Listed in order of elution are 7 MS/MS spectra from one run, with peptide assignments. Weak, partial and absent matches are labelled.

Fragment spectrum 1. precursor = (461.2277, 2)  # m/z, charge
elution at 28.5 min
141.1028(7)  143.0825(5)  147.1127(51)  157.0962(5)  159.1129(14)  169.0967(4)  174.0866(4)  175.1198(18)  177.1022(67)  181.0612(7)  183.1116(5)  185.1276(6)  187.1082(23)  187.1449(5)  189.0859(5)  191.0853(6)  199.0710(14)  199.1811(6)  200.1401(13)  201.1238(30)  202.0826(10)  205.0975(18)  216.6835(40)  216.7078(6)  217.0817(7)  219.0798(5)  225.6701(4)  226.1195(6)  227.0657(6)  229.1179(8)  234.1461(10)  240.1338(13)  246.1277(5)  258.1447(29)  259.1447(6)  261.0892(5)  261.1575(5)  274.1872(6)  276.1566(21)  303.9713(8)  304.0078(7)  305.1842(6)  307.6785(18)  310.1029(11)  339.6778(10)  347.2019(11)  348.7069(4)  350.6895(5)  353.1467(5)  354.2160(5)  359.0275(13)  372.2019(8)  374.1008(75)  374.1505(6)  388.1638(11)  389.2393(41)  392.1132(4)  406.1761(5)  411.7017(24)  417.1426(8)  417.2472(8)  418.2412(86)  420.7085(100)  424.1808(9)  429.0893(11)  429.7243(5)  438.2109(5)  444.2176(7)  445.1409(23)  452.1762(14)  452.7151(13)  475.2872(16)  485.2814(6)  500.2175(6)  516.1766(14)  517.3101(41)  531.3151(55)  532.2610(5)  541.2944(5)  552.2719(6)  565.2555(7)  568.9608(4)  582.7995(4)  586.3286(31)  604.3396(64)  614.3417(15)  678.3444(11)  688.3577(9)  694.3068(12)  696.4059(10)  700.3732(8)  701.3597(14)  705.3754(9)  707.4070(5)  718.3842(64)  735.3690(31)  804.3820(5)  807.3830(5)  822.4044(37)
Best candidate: unknown
Part of the spectrum fits: GFNSVATAR, charge 2, m/z 461.74; its peaks: y1 175.1198, b2 205.0975, y3 347.2019, y4 418.2412, y5 517.3101, y6 604.3396, y7 718.3842

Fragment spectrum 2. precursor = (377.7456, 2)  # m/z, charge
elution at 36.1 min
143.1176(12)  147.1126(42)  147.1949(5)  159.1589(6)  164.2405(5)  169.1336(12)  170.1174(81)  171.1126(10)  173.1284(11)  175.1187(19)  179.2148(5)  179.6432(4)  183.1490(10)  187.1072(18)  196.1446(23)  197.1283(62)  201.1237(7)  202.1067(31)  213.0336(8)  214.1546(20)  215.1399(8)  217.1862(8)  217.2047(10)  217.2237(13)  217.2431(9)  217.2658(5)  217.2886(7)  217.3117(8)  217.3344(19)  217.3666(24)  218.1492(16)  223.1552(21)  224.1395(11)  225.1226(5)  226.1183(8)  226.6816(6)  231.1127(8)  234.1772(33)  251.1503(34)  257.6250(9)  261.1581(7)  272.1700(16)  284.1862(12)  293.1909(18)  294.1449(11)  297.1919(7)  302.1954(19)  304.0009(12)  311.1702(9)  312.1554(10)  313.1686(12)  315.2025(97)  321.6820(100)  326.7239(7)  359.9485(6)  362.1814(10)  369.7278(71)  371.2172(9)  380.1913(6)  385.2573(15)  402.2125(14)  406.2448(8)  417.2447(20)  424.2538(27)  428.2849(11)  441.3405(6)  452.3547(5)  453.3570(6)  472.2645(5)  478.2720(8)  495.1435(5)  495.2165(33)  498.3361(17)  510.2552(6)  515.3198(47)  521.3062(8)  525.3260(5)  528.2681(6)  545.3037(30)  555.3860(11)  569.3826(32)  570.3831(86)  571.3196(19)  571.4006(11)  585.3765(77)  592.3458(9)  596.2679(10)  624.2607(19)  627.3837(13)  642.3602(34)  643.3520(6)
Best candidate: unknown

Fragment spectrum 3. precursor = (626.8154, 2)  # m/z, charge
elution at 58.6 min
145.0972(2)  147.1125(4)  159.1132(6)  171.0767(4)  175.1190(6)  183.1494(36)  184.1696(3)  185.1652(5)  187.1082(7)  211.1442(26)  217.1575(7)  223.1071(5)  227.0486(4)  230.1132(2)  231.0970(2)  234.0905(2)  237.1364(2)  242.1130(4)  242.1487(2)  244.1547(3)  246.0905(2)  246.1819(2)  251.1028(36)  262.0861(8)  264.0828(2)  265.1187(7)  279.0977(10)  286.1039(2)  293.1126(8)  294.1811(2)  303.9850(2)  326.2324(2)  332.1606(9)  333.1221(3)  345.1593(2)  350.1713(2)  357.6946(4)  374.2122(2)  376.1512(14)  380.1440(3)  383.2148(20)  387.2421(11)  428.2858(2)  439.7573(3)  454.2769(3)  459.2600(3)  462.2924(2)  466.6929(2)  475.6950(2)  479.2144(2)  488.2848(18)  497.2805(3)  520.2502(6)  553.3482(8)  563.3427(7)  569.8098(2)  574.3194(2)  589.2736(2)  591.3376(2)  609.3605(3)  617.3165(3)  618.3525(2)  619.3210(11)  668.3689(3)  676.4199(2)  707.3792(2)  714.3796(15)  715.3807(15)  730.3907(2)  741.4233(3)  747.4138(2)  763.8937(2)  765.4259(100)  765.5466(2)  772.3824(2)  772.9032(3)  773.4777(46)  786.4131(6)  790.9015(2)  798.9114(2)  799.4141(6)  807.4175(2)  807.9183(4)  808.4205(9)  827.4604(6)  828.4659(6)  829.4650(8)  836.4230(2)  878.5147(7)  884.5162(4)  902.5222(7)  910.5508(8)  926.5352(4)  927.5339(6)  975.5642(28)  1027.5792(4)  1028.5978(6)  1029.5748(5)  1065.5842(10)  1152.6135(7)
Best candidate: no confident match
Part of the spectrum fits: TC[+57.0215]AYTNHTVLPEALER, charge 3, m/z 625.64; its peaks: y1 175.1190, b2 262.0861, b3 333.1221, y4 488.2848, y6 714.3796, y7 827.4604, y8 926.5352, y9 1027.5792

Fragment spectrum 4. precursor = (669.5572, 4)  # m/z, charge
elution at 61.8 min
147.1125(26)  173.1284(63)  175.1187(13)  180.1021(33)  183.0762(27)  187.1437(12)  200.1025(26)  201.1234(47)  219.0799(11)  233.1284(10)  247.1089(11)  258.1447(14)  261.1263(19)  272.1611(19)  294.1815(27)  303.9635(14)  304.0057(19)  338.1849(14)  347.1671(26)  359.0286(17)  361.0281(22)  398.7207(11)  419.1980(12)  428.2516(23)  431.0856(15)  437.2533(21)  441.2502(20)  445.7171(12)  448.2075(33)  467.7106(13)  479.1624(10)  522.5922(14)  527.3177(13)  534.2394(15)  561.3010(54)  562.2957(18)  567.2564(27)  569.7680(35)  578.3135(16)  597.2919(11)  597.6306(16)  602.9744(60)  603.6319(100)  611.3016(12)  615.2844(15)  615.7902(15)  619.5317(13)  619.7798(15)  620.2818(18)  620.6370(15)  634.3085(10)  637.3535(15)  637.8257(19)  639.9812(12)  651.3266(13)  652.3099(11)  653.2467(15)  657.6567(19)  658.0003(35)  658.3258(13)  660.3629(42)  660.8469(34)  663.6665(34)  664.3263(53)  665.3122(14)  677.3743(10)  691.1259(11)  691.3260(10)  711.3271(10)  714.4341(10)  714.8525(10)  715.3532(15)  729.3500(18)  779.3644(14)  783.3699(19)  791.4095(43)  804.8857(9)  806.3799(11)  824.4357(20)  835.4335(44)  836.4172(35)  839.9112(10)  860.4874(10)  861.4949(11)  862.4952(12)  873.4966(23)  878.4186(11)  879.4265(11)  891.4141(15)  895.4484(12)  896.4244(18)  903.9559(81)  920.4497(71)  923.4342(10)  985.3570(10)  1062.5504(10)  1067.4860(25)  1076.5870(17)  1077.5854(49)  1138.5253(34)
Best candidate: not identified

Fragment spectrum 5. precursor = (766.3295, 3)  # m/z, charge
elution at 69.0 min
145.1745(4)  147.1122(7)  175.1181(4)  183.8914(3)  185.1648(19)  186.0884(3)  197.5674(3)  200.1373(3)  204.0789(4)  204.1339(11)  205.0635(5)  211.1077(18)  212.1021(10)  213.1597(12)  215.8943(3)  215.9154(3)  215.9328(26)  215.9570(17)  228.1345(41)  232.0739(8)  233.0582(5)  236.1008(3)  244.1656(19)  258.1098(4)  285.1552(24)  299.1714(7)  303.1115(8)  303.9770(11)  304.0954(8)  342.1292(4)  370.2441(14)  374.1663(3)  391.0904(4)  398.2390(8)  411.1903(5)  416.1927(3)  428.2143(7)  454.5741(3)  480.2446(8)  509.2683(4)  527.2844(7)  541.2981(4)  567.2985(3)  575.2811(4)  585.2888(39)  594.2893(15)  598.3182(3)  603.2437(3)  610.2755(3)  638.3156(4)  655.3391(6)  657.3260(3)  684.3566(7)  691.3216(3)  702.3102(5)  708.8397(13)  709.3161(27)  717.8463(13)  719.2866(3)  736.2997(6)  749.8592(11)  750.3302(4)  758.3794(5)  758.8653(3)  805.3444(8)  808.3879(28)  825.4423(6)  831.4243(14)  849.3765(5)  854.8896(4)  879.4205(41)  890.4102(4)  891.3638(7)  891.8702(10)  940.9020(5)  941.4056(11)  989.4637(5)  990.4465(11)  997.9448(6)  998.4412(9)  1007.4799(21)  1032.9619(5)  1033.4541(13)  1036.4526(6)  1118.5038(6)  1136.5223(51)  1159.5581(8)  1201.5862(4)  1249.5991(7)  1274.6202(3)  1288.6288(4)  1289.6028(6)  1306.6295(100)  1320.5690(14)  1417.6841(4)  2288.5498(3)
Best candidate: unidentified

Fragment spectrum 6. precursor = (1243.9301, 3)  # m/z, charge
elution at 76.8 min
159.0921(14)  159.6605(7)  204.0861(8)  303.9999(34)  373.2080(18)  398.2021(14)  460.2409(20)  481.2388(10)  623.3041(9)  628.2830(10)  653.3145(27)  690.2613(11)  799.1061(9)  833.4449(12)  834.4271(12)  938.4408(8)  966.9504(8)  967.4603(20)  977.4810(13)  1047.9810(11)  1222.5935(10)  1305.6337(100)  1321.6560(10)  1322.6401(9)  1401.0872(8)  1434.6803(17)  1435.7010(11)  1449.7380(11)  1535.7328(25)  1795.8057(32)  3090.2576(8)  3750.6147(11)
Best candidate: unassigned

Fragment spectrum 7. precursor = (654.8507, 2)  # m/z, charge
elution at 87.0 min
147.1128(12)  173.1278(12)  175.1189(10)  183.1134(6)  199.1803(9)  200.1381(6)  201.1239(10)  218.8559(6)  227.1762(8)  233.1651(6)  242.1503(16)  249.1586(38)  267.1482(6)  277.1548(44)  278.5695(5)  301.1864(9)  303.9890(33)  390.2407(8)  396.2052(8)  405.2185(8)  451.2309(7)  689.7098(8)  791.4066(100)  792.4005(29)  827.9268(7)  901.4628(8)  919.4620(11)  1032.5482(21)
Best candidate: no reliable match

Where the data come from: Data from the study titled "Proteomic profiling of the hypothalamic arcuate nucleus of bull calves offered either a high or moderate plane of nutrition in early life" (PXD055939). Sample: Bos taurus. Recorded for this sample: material: hypothalamic arcuate nucleus. The digesting enzyme was trypsin. Precursors were fragmented using HCD; instrument: Q Exactive HF.